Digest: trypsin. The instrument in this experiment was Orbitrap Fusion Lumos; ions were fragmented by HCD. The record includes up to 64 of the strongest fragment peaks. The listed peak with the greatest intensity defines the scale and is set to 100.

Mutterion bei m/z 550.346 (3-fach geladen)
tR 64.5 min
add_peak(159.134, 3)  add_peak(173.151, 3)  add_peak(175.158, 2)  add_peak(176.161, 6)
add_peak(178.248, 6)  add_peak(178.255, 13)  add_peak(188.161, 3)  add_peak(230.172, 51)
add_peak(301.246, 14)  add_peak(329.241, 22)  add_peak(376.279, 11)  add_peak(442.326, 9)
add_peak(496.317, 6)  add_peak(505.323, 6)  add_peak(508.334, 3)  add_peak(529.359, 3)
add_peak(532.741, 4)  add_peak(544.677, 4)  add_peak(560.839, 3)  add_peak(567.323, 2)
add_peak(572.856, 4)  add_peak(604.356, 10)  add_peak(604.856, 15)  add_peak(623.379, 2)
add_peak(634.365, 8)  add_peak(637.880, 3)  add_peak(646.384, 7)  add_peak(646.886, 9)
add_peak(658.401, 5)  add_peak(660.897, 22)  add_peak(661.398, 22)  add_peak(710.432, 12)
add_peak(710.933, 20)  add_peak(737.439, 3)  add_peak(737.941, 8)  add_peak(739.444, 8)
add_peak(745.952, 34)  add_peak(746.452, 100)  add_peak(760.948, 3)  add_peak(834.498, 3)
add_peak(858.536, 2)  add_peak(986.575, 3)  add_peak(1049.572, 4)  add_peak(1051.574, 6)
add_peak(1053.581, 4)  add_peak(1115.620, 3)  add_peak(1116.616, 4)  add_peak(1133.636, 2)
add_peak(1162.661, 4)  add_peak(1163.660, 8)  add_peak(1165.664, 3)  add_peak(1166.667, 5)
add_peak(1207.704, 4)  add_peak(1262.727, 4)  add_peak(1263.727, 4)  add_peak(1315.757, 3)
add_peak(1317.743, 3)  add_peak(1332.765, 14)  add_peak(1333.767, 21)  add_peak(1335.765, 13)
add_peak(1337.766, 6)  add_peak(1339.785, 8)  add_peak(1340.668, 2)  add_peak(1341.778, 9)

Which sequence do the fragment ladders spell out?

The uncharged mass of the precursor at m/z 550.346 (3+) is 1648.016 Da.

y series, read from the C-terminus, starting from water plus a proton (19.018):
y1 376.279: +357.261 = K(+229.16)
y2 505.323: +129.044 = E
y3 634.365: +129.042 = E
y ion 1207.704: +573.339 = an unresolved gap
The gap from the last y ion to the whole peptide (MH+) is 441.32, which corresponds to a gap, perhaps L/I + V, after taking off the terminal +229.16

Beginning at a proton (1.007), read the b ions from the N-terminus:
b1 329.241: +328.234 = V with the terminal +229.16
b2 442.326: +113.085 = L/I
b3 529.359: +87.033 = S
b4 658.401: +129.042 = E

Across the two ladders, b 658.401 to the complement of y 634.365: 357.26 = K(+229.16)

The match is the peptide [TMT6plex]-VISEK[TMT6plex]EEK[TMT6plex]. Its calculated mass is 1648.002 Da. The steps do not tell L from I, so the letters chosen there are not shown by the ladders.

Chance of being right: 0.99
Fragment annotation: 230.17 is cleaved tag; 301.25 is a1; 329.24 is b1; 376.28 is y1; 442.33 is b2; 496.32 is y4 2+; 505.32 is y2; 508.33 is b5 2+; 529.36 is b3; 560.84 is y5 2+; 572.86 is b6 2+; 604.36 is y6 2+; 604.86 is y6 2+ 13C; 634.37 is y3; 658.40 is b4; 660.90 is y7 2+; 661.40 is y7 2+ 13C; 1207.70 is y6